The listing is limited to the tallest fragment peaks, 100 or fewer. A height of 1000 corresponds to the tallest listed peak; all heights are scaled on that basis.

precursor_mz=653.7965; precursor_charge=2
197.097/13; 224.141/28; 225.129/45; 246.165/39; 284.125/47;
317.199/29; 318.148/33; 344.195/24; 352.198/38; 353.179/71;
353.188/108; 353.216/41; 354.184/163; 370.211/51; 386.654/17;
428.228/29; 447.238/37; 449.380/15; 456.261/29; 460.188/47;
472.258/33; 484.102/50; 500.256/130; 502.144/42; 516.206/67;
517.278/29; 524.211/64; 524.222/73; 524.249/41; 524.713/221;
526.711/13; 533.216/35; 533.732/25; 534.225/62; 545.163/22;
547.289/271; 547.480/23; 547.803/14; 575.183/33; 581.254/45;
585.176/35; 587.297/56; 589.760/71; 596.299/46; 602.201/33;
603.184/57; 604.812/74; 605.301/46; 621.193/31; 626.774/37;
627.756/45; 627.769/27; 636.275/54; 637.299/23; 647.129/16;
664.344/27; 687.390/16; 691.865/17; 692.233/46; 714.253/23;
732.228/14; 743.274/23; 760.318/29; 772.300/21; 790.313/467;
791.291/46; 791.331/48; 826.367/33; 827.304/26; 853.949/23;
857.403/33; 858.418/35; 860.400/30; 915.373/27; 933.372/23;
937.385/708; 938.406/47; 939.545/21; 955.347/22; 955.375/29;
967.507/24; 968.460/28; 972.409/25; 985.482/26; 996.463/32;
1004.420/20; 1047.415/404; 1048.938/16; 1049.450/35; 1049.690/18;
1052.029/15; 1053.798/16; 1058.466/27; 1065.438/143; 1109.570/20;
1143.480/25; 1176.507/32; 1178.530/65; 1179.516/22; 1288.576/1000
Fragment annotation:
- b2-H2O, 224.141
- y3, 317.199
- b3-H2O, 352.198
- b3-NH3, 353.179
- b3, 370.211
- y6-H2O^2, 386.654
- y4-H2O, 428.228
- y7-H2O^2, 460.188
- b4-NH3, 500.256
- b4, 517.278
- y8-H2O^2, 524.222
- y8-NH3^2, 524.713
- y8^2, 533.216
- int. Y[Phospho]TEA, 545.163
- y5, 547.289
- y9-NH3^2, 581.254
- y9^2, 589.760
- precursor-H3PO4^2, 604.812
- b5-NH3, 743.274
- b5, 760.318
- y6-H2O, 772.300
- y6, 790.313
- y7, 937.385
- y8-H2O, 1047.415
- y8, 1065.438
- y9, 1178.530
Match: QLQFY[Phospho]TEAAR
Confidence: 0.99
Close rivals: none close
Modifications: phosphorylation on Y5
Theoretical neutral mass: 1305.5755 Da
Error: +2.3 ppm
Explained intensity: 47%
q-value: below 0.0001
Precursor neutral mass: 1305.578 Da
Order taken from the database: T6-E7, A8-R10

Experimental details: The sample under study is from Homo sapiens. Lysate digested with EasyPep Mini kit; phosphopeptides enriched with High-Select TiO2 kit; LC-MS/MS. Recorded for this sample: strain: HEK293T; material: cell lysate; extract: TiO2 phosphopeptide enrichment. The digestion used trypsin.